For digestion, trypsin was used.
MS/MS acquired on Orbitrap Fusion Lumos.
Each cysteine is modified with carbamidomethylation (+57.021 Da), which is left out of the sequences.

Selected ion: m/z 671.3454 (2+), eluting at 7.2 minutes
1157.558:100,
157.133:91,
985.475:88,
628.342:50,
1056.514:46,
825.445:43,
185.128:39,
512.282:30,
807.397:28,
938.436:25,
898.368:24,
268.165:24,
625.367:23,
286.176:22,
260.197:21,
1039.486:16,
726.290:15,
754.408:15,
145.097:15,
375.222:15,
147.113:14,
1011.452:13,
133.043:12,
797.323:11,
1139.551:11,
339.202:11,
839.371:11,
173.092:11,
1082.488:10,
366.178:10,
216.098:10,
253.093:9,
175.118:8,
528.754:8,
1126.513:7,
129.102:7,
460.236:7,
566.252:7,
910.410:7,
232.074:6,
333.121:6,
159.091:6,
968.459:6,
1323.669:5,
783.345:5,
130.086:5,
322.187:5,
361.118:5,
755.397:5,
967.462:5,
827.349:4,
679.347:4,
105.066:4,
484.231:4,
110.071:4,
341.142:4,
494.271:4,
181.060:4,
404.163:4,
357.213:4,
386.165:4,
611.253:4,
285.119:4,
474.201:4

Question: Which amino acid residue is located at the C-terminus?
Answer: K, lysine.

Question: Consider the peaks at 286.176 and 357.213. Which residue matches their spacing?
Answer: With a residue mass of 71.037, alanine (A) matches the gap of 71.037.

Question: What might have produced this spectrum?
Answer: AITACAELHDLK (0.99)

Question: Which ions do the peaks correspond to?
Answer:
immonium H 110.071
y1-H2O+ 129.102
y1-NH3+ 130.086
immonium C(cam) 133.043
internal-TA-CO 145.097
y1+ 147.113
a2+ 157.133
internal-TA 173.092
b2+ 185.128
internal-AC 232.074
internal-HD 253.093
y2+ 260.197
b3-H2O+ 268.165
b3+ 286.176
internal-TAC 333.121
b4-H2O+ 339.202
b4+ 357.213
internal-CAE 361.118
internal-LHD 366.178
y3+ 375.222
internal-CAEL 474.201
b9++ 484.231
y4-H2O+ 494.271
y4+ 512.282
y9++ 528.754
y5+ 625.367
y6+ 754.408
y7+ 825.445
b9+ 967.462
b9+ M+1 968.459
y8+ 985.475
y9-NH3+ 1039.486
y9+ 1056.514
b10+ 1082.488
y10-H2O+ 1139.551
y10+ 1157.558

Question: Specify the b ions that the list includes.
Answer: b2, b3, b4, b9 and b10.

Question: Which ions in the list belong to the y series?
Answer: y1, y2, y3, y4, y5, y6, y7, y8, y9 and y10.

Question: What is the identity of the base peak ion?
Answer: You are looking at y10+ at m/z 1157.558, which corresponds to the last 10 residues (TACAELHDLK), charge 1+.